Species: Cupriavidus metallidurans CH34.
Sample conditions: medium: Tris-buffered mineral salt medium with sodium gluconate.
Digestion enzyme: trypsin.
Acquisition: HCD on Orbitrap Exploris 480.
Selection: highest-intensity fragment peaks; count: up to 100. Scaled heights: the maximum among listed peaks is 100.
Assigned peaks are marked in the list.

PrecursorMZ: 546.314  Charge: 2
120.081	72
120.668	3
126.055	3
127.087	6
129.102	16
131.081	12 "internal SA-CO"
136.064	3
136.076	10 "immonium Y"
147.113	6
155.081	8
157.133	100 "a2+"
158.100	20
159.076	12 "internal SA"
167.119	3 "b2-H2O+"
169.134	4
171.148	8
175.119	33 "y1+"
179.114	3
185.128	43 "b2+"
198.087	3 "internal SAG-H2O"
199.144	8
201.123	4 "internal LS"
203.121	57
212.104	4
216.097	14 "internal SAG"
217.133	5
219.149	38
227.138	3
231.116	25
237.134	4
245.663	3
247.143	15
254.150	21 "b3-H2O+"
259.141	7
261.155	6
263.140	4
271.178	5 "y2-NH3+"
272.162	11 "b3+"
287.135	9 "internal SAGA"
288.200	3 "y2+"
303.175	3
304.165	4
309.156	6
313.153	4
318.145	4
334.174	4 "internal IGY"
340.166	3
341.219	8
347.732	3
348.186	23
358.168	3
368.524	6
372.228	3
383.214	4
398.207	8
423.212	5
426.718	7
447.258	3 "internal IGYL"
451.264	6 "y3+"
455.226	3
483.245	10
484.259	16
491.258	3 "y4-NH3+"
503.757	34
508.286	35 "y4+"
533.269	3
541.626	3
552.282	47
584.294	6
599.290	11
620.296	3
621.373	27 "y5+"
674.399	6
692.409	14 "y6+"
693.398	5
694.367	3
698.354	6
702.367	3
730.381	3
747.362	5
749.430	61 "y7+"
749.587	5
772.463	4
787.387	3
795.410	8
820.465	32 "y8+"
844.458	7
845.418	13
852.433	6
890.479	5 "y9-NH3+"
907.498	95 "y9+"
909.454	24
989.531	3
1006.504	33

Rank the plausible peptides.
ALSAGAIGYLR, 0.99
Looks chimeric with: MVVGFPPGGPVDTHAR (3+), giving b2+ 231.116, y3+ 383.214, y4+ 484.259, y5+ 599.290, y6+ 698.354, y7+ 795.410, y8+ 852.433, y9+ 909.454, y10+ 1006.504